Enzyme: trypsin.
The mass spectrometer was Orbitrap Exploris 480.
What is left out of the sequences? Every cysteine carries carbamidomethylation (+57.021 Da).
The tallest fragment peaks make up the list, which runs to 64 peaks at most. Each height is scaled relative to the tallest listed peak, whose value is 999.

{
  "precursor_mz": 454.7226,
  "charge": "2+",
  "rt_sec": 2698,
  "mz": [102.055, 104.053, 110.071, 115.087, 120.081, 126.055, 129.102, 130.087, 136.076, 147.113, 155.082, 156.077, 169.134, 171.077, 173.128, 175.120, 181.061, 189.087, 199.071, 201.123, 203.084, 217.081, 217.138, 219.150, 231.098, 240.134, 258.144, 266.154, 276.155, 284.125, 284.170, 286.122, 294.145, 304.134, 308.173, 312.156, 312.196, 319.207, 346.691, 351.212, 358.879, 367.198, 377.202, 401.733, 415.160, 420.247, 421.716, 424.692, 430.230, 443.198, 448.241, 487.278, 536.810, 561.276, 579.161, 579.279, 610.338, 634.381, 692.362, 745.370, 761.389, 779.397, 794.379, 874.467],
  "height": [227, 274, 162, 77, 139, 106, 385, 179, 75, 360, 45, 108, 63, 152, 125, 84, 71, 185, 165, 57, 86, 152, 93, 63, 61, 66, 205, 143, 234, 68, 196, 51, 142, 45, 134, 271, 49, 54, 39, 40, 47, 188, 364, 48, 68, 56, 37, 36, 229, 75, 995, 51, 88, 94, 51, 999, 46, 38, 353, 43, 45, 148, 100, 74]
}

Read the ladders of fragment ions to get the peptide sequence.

The precursor is at m/z 454.7226, its charge is 2+, and its neutral mass is 907.431 Da.

The y-ion series, read from the C-terminus, with a start of 19.018 (water plus a proton):
y1 147.113: +128.095 = K
y2 276.155: +129.042 = E
y3 377.202: +101.047 = T
y4 448.241: +71.039 = A
y5 579.279: +131.038 = M
y6 692.362: +113.083 = L/I
y7 779.397: +87.035 = S
How far from the last y ion to MH+? 129.04 = E

The peptide assignment is ESLMATEK, for which the calculated mass is 907.432 Da. The mass differences alone cannot distinguish L from I.

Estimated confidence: 99%
Peak annotations:
y1 +K	147.113
y2 +E	276.155
y3 +T	377.202
y4 +A	448.241
y5 +M	579.279
y6 +L	692.362
y7 +S	779.397
b2 +ES	217.081
y1-H2O	129.102
y1-NH3	130.087
y2-H2O	258.144
y4-H2O	430.230
y7-H2O	761.389
b2-H2O	199.071
b3-H2O	312.156
b4-H2O	443.198
a1	102.055
a2	189.087
SL-CO internal	173.128
SL internal	201.123
MA internal	203.084
TE internal	231.098
MAT-H2O internal	286.122
MAT internal	304.134
imm. M	104.053